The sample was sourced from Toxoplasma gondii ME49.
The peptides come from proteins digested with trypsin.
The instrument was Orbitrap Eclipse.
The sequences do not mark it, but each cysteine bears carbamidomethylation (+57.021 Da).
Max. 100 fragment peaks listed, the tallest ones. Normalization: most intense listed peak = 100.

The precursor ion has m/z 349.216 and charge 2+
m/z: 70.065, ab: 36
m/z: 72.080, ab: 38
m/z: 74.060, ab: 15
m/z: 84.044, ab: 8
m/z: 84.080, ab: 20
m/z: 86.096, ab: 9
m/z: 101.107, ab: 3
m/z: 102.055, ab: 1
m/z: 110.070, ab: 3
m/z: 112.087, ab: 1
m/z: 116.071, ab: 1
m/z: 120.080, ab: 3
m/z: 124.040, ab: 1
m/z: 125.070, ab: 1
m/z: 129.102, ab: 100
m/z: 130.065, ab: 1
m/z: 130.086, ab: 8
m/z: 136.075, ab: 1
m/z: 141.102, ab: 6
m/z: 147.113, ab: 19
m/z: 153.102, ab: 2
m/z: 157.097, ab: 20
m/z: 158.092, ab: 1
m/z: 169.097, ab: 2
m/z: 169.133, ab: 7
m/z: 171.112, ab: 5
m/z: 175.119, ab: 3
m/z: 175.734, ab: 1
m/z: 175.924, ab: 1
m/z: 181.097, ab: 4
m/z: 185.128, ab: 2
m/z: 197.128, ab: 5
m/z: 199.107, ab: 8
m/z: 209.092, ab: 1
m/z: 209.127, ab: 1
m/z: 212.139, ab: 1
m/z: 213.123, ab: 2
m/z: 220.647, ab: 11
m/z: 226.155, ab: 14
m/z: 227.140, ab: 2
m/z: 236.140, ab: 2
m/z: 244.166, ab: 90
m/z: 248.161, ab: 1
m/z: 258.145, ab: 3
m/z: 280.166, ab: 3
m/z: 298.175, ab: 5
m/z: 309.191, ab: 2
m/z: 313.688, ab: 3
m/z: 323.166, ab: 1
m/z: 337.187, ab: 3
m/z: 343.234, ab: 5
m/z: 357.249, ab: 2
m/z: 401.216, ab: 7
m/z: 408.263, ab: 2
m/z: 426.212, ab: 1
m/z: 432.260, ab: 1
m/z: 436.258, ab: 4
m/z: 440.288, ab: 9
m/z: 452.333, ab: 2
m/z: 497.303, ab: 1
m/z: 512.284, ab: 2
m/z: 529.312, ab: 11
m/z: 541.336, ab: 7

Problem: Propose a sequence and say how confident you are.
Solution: {"GVTPVPK": "probable"}

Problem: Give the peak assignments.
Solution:
m/z 70.065: immonium P
m/z 72.080: immonium V
m/z 74.060: immonium T
m/z 84.080: immonium K-NH3
m/z 101.107: immonium K
m/z 129.102: a2
m/z 130.086: y1-NH3
m/z 147.113: y1
m/z 157.097: b2
m/z 169.133: int PV-CO
m/z 171.112: int TP-CO
m/z 181.097: int TP-H2O
m/z 197.128: int PV
m/z 199.107: int TP
m/z 220.647: y4++
m/z 226.155: y2-H2O
m/z 227.140: y2-NH3
m/z 244.166: y2
m/z 258.145: b3
m/z 280.166: int VTP-H2O
m/z 298.175: int VTP
m/z 337.187: b4-H2O
m/z 343.234: y3
m/z 436.258: b5-H2O
m/z 440.288: y4
m/z 541.336: y5

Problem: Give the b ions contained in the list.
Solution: b2 and b3.

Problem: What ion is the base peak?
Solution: m/z 129.102 = a2; the first 2 residues (GV), charge 1+, minus CO.

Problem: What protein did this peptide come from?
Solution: SAG-related sequence SRS29A (SRS29A, S8GAG4), residues 93 to 99.